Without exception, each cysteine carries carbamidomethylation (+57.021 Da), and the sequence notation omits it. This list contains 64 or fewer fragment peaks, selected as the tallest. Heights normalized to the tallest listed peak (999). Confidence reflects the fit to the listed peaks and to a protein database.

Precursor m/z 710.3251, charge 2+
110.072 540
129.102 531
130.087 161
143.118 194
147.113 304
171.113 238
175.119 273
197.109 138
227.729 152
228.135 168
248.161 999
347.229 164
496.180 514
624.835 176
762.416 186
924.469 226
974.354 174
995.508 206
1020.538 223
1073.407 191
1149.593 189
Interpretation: GDDHASFDEVVTK
Certainty: 0.99
PTMs: none
Molecular formula: C60H90N16O24
Calculated monoisotopic mass: 1418.6314 Da
Precursor mass error: +3.0 ppm
Explained intensity: 67%
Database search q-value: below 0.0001
Protein: Glucokinase (Pden_2680, A1B5H3)
Stretches of unproven order: G1-H4, S6-E9
Interpreted peaks: 110.072 imm H; 129.102 y1-H2O; 130.087 y1-NH3; 147.113 y1; 248.161 y2; 347.229 y3; 496.180 b5; 924.469 y8; 974.354 b9; 995.508 y9; 1073.407 b10

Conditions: Organism of origin: Paracoccus denitrificans PD1222. Sample details: strain: PD1222; material: cells; time: mid-exponential phase; extract: SDS lysate, tryptic peptides (SP3). The sample was digested using trypsin. Measurements were performed with Q Exactive as the instrument.